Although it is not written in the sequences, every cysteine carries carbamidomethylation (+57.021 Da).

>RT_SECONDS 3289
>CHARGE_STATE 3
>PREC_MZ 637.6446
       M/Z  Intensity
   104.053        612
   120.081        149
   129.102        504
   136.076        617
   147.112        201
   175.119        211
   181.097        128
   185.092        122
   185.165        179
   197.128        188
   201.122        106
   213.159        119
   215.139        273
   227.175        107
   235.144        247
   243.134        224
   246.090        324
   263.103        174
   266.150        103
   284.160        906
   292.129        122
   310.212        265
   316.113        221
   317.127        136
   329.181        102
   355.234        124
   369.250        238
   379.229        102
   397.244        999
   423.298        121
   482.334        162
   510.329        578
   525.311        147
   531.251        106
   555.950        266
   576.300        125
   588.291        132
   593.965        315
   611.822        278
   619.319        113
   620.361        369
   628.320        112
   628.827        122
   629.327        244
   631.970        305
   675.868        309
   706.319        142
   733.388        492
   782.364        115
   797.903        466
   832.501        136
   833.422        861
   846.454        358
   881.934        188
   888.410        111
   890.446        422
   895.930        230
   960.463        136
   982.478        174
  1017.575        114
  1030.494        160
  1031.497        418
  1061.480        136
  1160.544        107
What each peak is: 104.05 = imm(M) | 120.08 = imm(F) | 175.12 = y1 | 246.09 = b2 | 316.11 = AED internal | 317.13 = b3 | 555.95 = y15+++ | 576.30 = y10++ | 593.97 = y16+++ | 611.82 = y11++ | 631.97 = prec-NH3+++ | 675.87 = y12++ | 733.39 = y13++ | 797.90 = y14++ | 833.42 = y15++ | 881.93 = y16-NH3++ | 890.45 = y16++
ID: MNAEDKAALRAEGFMTR, probability 0.99
Modifications: none
Calculated monoisotopic mass: 1909.9139 Da
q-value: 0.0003
Measured neutral mass: 1909.912 Da
Stretches of unproven order: A8-T16

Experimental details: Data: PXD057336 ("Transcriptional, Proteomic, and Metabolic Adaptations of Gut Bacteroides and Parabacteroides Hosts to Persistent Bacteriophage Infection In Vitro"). Proteins were digested with trypsin. Setup: Orbitrap Exploris 480, HCD.